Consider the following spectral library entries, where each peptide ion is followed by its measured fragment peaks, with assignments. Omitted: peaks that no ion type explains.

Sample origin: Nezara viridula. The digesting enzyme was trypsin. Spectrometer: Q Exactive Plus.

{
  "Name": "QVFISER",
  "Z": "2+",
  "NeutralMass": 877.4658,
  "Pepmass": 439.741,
  "productMz": [72.081, 84.045, 86.097, 101.071, 102.056, 112.088, 120.081, 158.093, 173.128, 175.119, 183.113, 200.140, 201.124, 210.124, 211.109, 217.083, 228.134, 233.165, 252.644, 261.160, 304.162, 326.178, 357.192, 358.174, 373.182, 374.168, 391.194, 430.735, 504.279, 651.347, 750.416],
  "intensity": [1942, 801, 9999, 779, 370, 117, 4997, 109, 333, 1888, 3078, 3291, 1055, 1949, 355, 176, 903, 1732, 146, 351, 579, 406, 460, 609, 132, 394, 6288, 6786, 3308, 6884, 142],
  "assignment": ["imm V", "imm E-H2O", "imm L/I", "a1", "imm E", "imm R-NH3", "imm F", "y1-NH3", "internal-IS-CO", "y1", "internal-IS-H2O", "a2", "internal-IS", "b2-H2O", "b2-NH3", "internal-SE", "b2", "internal-FI-CO", "y4²⁺", "internal-FI", "y2", "y5²⁺", "b3-H2O", "b3-NH3", "y3-H2O", "y3-NH3", "y3", "parent-H2O²⁺", "y4", "y5", "y6"]
}
Estimated probability: 0.99

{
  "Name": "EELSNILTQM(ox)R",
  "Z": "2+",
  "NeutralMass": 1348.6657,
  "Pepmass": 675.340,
  "productMz": [102.055, 175.119, 231.096, 241.081, 259.092, 312.155, 315.166, 322.151, 330.166, 354.165, 372.173, 441.196, 450.210, 459.209, 487.263, 551.259, 555.235, 556.231, 600.346, 664.342, 666.335, 668.323, 669.309, 686.334, 713.431, 777.430, 914.500, 978.500, 1027.582, 1091.577],
  "intensity": [602, 2690, 2682, 1844, 6311, 1609, 664, 635, 514, 2135, 1441, 1531, 846, 470, 2358, 6208, 634, 573, 4869, 9999, 1754, 2010, 531, 551, 1534, 3213, 2239, 4186, 1580, 1666],
  "assignment": ["a1", "y1", "a2", "b2-H2O", "b2", "internal-ELS-H2O", "internal-LSN", "y2", "internal-ELS", "b3-H2O", "b3", "b4-H2O", "y3", "b4", "y4-CH4SO", "y4", "b5-H2O", "b5-NH3", "y5-CH4SO", "y5", "parent-H2O²⁺", "b6-H2O", "b6-NH3", "b6", "y6-CH4SO", "y6", "y8-CH4SO", "y8", "y9-CH4SO", "y9"]
}
Estimated probability: 0.99

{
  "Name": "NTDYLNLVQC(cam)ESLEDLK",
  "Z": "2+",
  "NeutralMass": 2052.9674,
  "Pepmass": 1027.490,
  "productMz": [147.113, 188.103, 198.087, 199.071, 200.140, 216.097, 228.134, 249.160, 251.102, 260.196, 277.155, 279.097, 313.113, 314.096, 327.201, 331.124, 341.220, 375.223, 380.144, 391.196, 392.183, 418.137, 466.191, 476.178, 477.162, 486.257, 493.227, 494.187, 504.268, 561.266, 579.278, 589.256, 607.269, 617.352, 704.286, 704.383, 721.315, 816.390, 817.374, 833.425, 834.401, 915.457, 916.445, 933.469, 976.430, 993.453, 1044.506, 1103.504, 1104.488, 1121.514, 1202.567, 1220.581, 1333.665, 1447.708, 1543.777, 1560.790, 1723.844, 1838.880],
  "intensity": [1061, 1031, 962, 1110, 465, 8222, 1038, 411, 575, 2217, 415, 980, 1368, 421, 434, 5756, 402, 2046, 1091, 787, 673, 232, 1688, 626, 731, 555, 444, 4038, 2129, 521, 812, 1133, 2247, 1247, 2048, 2242, 1266, 861, 2815, 1664, 3054, 228, 1434, 978, 612, 4499, 441, 1833, 4328, 8100, 255, 9999, 4050, 7997, 458, 3337, 863, 677],
  "assignment": ["y1", "a2", "b2-H2O", "b2-NH3", "internal-LN-CO", "b2", "internal-LN", "internal-YL-CO", "internal-DY-CO", "y2", "internal-YL", "internal-DY", "b3-H2O", "b3-NH3", "internal-NLV", "b3", "internal-LNL", "y3", "internal-TDY", "internal-YLN", "internal-DYL", "internal-QC(cam)E", "a4", "b4-H2O", "b4-NH3", "y4-H2O", "internal-TDYL", "b4", "y4", "y9²⁺", "a5", "b5-H2O", "b5", "y5", "b6-NH3", "y6", "b6", "b7-H2O", "b7-NH3", "y7", "b7", "b8-H2O", "b8-NH3", "b8", "y8-NH3", "y8", "b9-NH3", "y9-H2O", "y9-NH3", "y9", "y10-H2O", "y10", "y11", "y12", "y13-NH3", "y13", "y14", "y15"]
}
Estimated probability: 0.99